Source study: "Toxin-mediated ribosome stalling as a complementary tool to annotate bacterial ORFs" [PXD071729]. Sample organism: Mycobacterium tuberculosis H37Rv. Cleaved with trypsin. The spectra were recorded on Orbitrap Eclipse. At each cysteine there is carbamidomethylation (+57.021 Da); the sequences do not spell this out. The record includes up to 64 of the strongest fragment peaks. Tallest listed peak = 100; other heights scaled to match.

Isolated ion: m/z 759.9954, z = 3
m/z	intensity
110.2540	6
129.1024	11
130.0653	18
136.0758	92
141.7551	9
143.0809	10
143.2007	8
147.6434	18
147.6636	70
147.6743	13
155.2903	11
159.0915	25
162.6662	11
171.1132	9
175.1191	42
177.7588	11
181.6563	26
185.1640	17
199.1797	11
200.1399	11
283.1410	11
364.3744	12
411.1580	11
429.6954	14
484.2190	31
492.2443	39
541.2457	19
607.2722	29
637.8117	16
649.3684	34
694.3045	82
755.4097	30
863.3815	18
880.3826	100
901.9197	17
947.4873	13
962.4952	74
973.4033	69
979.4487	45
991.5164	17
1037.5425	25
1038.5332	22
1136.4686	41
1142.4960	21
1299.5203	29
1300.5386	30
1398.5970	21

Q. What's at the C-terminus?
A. R, that is, arginine.

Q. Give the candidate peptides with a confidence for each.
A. RDPDGPYGDYYVWSDTSER (0.99)

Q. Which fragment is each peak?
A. {"imm Y": 136.0758, "imm W": 159.0915, "y1": 175.1191, "b8++": 429.6954, "b4": 484.2190, "y4": 492.2443, "b5": 541.2457, "y5": 607.2722, "y6": 694.3045, "y7": 880.3826, "b9": 973.4033, "y8": 979.4487, "b10": 1136.4686, "y9": 1142.4960, "b11": 1299.5203, "b12": 1398.5970}

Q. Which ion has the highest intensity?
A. At m/z 880.3826: y7, corresponding to the last 7 residues (WSDTSER), charge 1+.